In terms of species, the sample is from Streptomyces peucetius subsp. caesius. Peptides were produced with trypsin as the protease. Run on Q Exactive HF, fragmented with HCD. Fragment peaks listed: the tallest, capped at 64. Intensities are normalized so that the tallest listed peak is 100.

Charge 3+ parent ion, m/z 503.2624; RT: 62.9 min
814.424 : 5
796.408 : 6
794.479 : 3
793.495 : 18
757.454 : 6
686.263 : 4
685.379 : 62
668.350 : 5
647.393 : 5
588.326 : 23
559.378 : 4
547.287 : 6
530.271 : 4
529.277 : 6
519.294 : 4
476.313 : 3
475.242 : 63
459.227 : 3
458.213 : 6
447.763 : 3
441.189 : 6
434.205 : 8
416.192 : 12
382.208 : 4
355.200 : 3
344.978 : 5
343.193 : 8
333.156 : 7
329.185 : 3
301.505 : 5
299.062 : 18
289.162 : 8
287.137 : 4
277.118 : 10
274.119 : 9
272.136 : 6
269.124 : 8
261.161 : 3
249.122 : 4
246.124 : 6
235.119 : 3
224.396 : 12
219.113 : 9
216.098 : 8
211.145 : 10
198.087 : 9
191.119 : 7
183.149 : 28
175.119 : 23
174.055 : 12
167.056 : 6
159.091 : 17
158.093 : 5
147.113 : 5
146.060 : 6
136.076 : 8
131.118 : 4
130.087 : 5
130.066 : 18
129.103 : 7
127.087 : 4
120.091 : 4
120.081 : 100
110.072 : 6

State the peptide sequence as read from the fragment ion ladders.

The precursor appears at m/z 503.2624 with charge 3+; its neutral mass is 1506.765 Da.

Series: y; read from: C-terminus; start: water plus a proton (19.018):
y1 175.119: +156.101 = R
y2 289.162: +114.043 = N
y3 475.242: +186.080 = W
y4 588.326: +113.084 = L/I
y5 685.379: +97.053 = P
y6 814.424: +129.045 = E
MH+ - last y ion: 693.35 = a stretch of undetermined residues

b series from the N-terminal end, starting value H+ (1.007):
b2 219.113: +218.106 = perhaps A + F (order unknown)
b3 333.156: +114.043 = N
b4 434.205: +101.049 = T
b5 547.287: +113.082 = L/I

Between the cleavages of b 547.287 and y 814.424, by the precursor mass: 147.07 = F

Putting the steps together: [218.106 Da]NTLFEPLWNR. This is not a full sequence. I and L are not distinguished.

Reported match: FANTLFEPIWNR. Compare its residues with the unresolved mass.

FA accounts for the 218.106 gap (calc. 218.106).
Calculated mass 1506.762 Da; observed 1506.765 Da.

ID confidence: 0.99
Fragment matches: 120.08 -> immonium F | 158.09 -> y1-NH3 | 159.09 -> immonium W | 175.12 -> y1 | 183.15 -> PI-CO internal | 191.12 -> a2 | 198.09 -> NT-H2O internal | 211.15 -> PI internal | 216.10 -> NT internal | 219.11 -> b2 | 249.12 -> FE-CO internal | 261.16 -> LF internal | 269.12 -> ANT-H2O internal | 272.14 -> y2-NH3 | 277.12 -> FE internal | 287.14 -> ANT internal | 289.16 -> y2 | 329.19 -> NTL internal | 333.16 -> b3 | 343.19 -> y5++ | 416.19 -> b4-H2O | 434.21 -> b4 | 458.21 -> y3-NH3 | 475.24 -> y3 | 519.29 -> a5 | 529.28 -> b5-H2O | 547.29 -> b5 | 588.33 -> y4 | 668.35 -> y5-NH3 | 685.38 -> y5 | 796.41 -> y6-H2O | 814.42 -> y6